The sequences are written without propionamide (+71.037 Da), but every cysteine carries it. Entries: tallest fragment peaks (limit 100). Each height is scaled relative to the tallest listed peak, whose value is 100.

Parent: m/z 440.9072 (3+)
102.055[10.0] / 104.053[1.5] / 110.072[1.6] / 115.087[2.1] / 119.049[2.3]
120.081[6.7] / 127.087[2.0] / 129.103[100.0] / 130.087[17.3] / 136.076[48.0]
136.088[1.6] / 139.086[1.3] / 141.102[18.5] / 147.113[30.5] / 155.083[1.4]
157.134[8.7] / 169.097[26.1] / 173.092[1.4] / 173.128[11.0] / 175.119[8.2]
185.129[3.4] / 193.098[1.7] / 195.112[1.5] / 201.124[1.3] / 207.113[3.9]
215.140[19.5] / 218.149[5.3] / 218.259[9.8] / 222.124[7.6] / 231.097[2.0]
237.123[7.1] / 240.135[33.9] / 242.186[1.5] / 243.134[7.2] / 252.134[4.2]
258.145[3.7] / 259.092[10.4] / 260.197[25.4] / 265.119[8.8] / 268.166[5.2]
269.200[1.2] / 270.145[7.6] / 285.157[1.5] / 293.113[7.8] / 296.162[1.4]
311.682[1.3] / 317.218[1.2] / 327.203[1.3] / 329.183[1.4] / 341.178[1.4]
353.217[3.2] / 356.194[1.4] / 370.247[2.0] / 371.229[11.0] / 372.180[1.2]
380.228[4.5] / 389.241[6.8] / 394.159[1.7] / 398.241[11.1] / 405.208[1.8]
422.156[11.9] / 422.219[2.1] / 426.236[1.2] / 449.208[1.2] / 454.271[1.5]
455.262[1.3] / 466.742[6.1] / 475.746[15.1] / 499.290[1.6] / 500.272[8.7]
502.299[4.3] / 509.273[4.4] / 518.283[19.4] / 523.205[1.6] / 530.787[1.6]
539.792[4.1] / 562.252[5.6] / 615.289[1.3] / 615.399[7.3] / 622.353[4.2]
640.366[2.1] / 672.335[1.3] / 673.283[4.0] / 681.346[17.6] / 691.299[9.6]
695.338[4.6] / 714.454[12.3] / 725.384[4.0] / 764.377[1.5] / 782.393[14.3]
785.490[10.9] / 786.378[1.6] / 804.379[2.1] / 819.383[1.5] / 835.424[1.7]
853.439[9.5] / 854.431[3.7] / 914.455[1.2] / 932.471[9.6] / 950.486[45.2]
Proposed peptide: LEKPATYEEIK
Conf.: 99%
Competing matches: nothing close
PTMs: none
Elemental formula: C60H97N13O20
Precursor error: +1.9 ppm
Share of listed intensity explained: 78%
Cleavages seen: 9 of 10
Stretches of unproven order: L1-E2
Interpreted peaks:
m/z 102.055: imm E
m/z 129.103: y1-H2O
m/z 130.087: y1-NH3
m/z 136.076: imm Y
m/z 141.102: int PA-CO
m/z 147.113: y1
m/z 155.083: int AT-H2O
m/z 169.097: int PA
m/z 173.092: int AT
m/z 215.140: a2
m/z 231.097: int EE-CO
m/z 237.123: int TY-CO
m/z 240.135: int EK-H2O
m/z 242.186: y2-H2O
m/z 243.134: b2
m/z 252.134: int PAT-H2O
m/z 258.145: int EK
m/z 259.092: int EE
m/z 260.197: y2
m/z 265.119: int TY
m/z 270.145: int PAT
m/z 293.113: int YE
m/z 311.682: b6-H2O++
m/z 341.178: y5++
m/z 353.217: b3-H2O
m/z 371.229: b3
m/z 389.241: y3
m/z 394.159: int TYE
m/z 398.241: int KPAT
m/z 422.156: int YEE
m/z 426.236: int EKPA
m/z 466.742: b8++
m/z 475.746: y8++
m/z 500.272: y4-H2O
m/z 518.283: y4
m/z 523.205: int TYEE
m/z 530.787: y9-H2O++
m/z 539.792: y9++
m/z 562.252: int PATYE
m/z 622.353: b6-H2O
m/z 640.366: b6
m/z 681.346: y5
m/z 691.299: int PATYEE
m/z 764.377: y6-H2O
m/z 782.393: y6
m/z 835.424: y7-H2O
m/z 853.439: y7
m/z 914.455: b8-H2O
m/z 932.471: b8
m/z 950.486: y8

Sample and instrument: Digested with trypsin. Instrument of acquisition: Q Exactive.